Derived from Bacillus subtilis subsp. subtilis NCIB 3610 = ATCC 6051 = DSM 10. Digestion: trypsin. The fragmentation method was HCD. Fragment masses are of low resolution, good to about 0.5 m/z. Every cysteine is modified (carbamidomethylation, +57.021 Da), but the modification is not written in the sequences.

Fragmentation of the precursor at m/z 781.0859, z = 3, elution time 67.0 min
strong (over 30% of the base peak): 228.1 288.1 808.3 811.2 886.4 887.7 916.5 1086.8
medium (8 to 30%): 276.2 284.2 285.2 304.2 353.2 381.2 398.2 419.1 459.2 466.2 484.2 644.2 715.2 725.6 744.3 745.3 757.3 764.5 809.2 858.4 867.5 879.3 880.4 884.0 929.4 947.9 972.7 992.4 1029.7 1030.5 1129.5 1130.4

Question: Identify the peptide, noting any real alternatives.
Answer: GLLNLGMDVSVIHLAPFLM[Oxidation]ER - secure, 99%

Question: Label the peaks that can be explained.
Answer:
  284.2 b3
  304.2 y2
  398.2 b4
  715.2 y12++
  764.5 y13++
  808.3 y6
  809.2 y6 13C
  879.3 y7
  880.4 y7 13C
  887.7 y15++
  972.7 y17++
  992.4 y8
  1029.7 y18++
  1129.5 y9

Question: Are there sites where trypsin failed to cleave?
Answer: No site was missed.